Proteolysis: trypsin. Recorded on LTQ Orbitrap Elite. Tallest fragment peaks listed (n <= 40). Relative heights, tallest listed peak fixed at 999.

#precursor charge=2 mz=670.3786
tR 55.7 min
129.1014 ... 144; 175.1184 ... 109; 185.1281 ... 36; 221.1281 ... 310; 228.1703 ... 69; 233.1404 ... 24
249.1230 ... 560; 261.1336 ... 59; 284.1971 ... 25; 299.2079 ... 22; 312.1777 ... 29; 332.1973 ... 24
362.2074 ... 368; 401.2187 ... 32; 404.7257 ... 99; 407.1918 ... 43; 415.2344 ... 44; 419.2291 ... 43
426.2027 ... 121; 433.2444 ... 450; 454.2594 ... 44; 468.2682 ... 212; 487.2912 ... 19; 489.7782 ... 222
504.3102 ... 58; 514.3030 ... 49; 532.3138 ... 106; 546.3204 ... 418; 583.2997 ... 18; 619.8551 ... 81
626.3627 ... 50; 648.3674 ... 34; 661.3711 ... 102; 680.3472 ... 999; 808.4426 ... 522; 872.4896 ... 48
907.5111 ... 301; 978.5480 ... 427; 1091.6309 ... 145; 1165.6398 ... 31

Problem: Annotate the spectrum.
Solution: y1+ +R = 175.12, y2+ +H = 312.18, y4+ +GV = 468.27, y5+ +D = 583.30, y6+ +P = 680.35, y7+ +K = 808.44, y7++ = 404.73, y8+ +V = 907.51, y8++ = 454.26, y9+ +A = 978.55, y9++ = 489.78, y10+ +I = 1091.63, y10++ = 546.32, y11++ +F = 619.86, b2+ +TF = 249.12, b3+ +I = 362.21, b4+ +A = 433.24, b5+ +V = 532.31, b8+ +KPD = 872.49, b11+ +GVH = 1165.64, b4-H2O+ = 415.23, b5-H2O+ = 514.30, a2+ = 221.13, precursor-H2O++ = 661.37, int. IA = 185.13, int. VK = 228.17, int. IAV = 284.20, int. AVK = 299.21, int. FIA = 332.20

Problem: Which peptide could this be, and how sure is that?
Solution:
  TFIAVKPDGVHR [0.99]